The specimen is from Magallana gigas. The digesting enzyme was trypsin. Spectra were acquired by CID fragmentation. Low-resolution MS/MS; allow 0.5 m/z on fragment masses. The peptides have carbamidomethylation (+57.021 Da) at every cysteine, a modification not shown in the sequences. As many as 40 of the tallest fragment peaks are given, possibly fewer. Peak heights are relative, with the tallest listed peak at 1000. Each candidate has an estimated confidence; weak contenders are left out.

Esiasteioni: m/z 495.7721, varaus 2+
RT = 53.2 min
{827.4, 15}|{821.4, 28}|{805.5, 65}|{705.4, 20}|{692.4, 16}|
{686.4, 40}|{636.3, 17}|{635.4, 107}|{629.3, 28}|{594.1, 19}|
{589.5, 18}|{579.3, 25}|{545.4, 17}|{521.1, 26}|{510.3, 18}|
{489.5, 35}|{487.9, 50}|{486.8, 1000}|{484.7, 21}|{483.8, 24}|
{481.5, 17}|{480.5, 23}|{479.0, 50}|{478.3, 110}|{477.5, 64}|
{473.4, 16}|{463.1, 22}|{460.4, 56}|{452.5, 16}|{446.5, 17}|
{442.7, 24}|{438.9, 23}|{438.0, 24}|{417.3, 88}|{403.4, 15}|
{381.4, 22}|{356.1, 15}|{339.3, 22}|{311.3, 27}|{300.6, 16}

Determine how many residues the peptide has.
The peptide is 9 residues long.

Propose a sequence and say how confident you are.
ANGINFQVK (0.95)

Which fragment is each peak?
{"339.3": "b4-NH3", "460.4": "y8²⁺", "486.8": "parent-H2O²⁺", "635.4": "y5", "636.3": "y5+i", "805.5": "y7"}

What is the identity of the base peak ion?
The ion parent-H2O²⁺ accounts for m/z 486.8: the whole peptide after loss of water.

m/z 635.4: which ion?
Ion y5 is the peak at m/z 635.4: the last 5 residues (NFQVK), charge 1+.

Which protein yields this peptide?
Protein kinase domain-containing protein (A0A8W8HW83), residues 294 to 302; number of other genes with the same peptide: 2.

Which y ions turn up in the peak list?
y5, y7 and y8.